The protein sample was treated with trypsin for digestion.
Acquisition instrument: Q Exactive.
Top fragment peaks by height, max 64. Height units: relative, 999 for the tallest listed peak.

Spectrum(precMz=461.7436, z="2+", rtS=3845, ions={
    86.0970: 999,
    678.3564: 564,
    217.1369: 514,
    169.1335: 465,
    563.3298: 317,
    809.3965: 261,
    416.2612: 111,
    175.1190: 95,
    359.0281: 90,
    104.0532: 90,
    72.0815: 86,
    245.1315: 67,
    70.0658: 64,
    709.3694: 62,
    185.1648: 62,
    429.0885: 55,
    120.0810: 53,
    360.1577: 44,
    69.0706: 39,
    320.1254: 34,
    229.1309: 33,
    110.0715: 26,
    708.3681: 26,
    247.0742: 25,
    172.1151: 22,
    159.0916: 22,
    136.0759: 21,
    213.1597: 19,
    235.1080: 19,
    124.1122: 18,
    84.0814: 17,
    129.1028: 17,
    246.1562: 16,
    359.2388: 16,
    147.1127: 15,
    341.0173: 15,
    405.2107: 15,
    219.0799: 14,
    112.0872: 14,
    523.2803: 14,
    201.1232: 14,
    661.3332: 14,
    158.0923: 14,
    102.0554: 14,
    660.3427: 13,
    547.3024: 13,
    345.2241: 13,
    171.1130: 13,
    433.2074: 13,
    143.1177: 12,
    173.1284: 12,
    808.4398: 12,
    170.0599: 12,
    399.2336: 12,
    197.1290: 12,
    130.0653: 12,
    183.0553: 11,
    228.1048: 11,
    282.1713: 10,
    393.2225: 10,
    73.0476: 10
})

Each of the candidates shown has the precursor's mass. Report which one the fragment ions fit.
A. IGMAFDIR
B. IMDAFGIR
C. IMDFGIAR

IMDFGIAR, option C. Counting the matched b and y ions gives 3 for A, 8 for B and 10 for C.

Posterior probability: 0.99
Interpreted peaks:
Imm-L/I: 86.0970
Imm-M: 104.0532
Imm-R-NH3: 112.0872
Imm-F: 120.0810
GI-CO internal: 143.1177
y1-NH3: 158.0923
GI internal: 171.1130
y1: 175.1190
a2: 217.1369
MD-CO internal: 219.0799
y2-NH3: 229.1309
b2: 245.1315
y2: 246.1562
MD internal: 247.0742
y5++: 282.1713
DFG internal: 320.1254
y3: 359.2388
b3: 360.1577
y4-NH3: 399.2336
y4: 416.2612
DFGI internal: 433.2074
y5: 563.3298
y6-H2O: 660.3427
y6-NH3: 661.3332
y6: 678.3564
y7: 809.3965